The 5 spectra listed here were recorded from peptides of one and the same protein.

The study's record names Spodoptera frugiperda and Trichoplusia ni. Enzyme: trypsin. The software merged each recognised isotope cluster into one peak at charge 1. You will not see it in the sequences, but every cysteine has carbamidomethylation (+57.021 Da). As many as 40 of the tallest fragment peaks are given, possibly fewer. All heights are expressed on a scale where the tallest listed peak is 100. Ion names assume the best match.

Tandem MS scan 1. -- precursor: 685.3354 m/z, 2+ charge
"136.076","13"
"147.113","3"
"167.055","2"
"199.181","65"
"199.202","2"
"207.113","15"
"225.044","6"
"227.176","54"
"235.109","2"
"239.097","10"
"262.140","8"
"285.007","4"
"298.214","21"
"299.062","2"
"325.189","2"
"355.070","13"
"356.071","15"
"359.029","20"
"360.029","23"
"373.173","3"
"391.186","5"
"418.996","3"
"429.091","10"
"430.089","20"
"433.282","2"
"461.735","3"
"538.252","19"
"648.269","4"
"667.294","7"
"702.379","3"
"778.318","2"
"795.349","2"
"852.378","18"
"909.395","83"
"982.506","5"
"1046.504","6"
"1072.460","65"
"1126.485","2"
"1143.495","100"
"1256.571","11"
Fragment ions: 1143.495 y10 | 909.395 y8 | 199.181 a2 | 1072.460 y9 | 227.176 b2 | 298.214 b3 | 538.252 y4 | 852.378 y7 | 207.113 internal AY-CO | 136.076 Y immonium | 1256.571 y11 | 262.140 y2 | 667.294 y5 | 391.186 y3 | 147.113 y1 | 373.173 y3-H2O | 235.109 internal AY | 795.349 y6 | 778.318 y6-NH3
Potential peptides:
* LLAYGGQEFEDK (99%)

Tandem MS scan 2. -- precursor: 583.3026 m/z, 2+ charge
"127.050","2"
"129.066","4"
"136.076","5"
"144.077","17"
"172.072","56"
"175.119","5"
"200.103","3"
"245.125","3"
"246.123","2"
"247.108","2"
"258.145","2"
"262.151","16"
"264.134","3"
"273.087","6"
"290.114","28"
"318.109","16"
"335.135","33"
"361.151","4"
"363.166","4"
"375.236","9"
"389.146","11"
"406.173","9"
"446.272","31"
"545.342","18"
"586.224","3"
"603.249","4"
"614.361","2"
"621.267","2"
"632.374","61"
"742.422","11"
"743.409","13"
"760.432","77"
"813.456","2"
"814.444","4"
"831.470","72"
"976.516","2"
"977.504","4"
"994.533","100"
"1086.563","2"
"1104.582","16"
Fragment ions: 994.533 y9 | 760.432 y7 | 831.470 y8 | 632.374 y6 | 172.072 b1 | 335.135 b2 | 446.272 y4 | 545.342 y5 | 144.077 a1 | 318.109 b2-NH3 | 262.151 y2 | 743.409 y7-NH3 | 389.146 b3-NH3 | 742.422 y7-H2O | 406.173 b3 | 375.236 y3 | 136.076 Y immonium | 175.119 y1 | 603.249 b5-H2O | 814.444 y8-NH3 | 363.166 internal YAQ | 977.504 y9-NH3 | 245.125 y2-NH3 | 200.103 internal AQ | 614.361 y6-H2O | 813.456 y8-H2O | 258.145 internal SVA | 621.267 b5 | 976.516 y9-H2O
Potential peptides:
* (+43.01)-QYAQSVAISR (85%)

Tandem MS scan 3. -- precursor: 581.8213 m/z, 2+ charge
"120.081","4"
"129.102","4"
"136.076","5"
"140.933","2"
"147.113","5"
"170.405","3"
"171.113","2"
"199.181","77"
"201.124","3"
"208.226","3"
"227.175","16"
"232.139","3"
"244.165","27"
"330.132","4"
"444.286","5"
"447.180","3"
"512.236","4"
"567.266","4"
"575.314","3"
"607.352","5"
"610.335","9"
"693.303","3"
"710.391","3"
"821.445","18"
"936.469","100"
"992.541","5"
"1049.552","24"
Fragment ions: 936.469 y8 | 199.181 a2 | 244.165 y2 | 1049.552 y9 | 821.445 y7 | 227.175 b2 | 136.076 Y immonium | 607.352 y5 | 147.113 y1 | 444.286 y4 | 129.102 y1-H2O | 330.132 internal DN(+0.98)V | 201.124 internal SL
Potential peptides:
* LIDN(+0.98)VYSLPK (95%)

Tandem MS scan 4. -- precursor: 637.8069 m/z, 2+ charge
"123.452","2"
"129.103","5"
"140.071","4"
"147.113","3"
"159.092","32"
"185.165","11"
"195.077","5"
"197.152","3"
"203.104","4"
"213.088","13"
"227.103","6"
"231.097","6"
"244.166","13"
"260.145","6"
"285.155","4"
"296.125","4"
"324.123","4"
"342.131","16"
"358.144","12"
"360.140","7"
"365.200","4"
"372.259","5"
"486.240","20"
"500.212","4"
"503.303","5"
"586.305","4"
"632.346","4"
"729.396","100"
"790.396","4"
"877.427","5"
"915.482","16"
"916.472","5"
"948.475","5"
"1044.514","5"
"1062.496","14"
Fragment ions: 729.396 y6 | 159.092 W immonium | 486.240 internal PEMK | 915.482 y7 | 342.131 b3-H2O | 244.166 y2 | 213.088 b2-H2O | 358.144 internal PEM | 360.140 b3 | 227.103 internal PE | 231.097 b2 | 1044.514 y8 | 503.303 y4 | 372.259 y3 | 129.103 y1-H2O | 365.200 y6(2+) | 632.346 y5 | 203.104 a2 | 147.113 y1
Potential peptides:
* ETEWPEMKPK (99%)

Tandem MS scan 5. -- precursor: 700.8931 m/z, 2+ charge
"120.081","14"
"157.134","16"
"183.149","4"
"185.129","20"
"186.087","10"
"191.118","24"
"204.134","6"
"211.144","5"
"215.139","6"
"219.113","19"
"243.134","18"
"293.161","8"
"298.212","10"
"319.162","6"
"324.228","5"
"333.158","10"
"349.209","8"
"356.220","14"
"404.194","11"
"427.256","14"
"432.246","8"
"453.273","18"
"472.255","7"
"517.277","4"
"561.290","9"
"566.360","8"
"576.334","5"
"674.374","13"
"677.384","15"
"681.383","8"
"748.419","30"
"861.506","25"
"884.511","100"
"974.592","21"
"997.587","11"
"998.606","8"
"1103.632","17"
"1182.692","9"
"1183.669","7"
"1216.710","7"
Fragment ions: 884.511 y8 | 191.118 a2 | 219.113 b2 | 243.134 internal LE | 453.273 internal PILE | 356.220 internal ILE | 120.081 F immonium | 674.374 y6 | 997.587 y9 | 404.194 b4 | 186.087 internal GQ | 333.158 internal FGQ | 561.290 y5 | 681.383 internal PILEID | 432.246 y4 | 215.139 internal LE-CO | 319.162 y3 | 204.134 y2 | 324.228 internal LPI | 211.144 internal LP | 517.277 b5 | 183.149 internal LP-CO
Potential peptides:
* AFGQLPILEIDGK (99%)

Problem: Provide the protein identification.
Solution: glutathione transferase (LOC113497263, A0A7E5VWQ0, Trichoplusia ni).

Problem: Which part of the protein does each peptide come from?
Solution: LLAYGGQEFEDK (21-32), ETEWPEMKPK (37-46), AFGQLPILEIDGK (48-60), QYAQSVAISR (61-70), LIDNVYSLPK (183-192).

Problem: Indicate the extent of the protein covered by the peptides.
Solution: 55 of 205 residues; coverage 27%.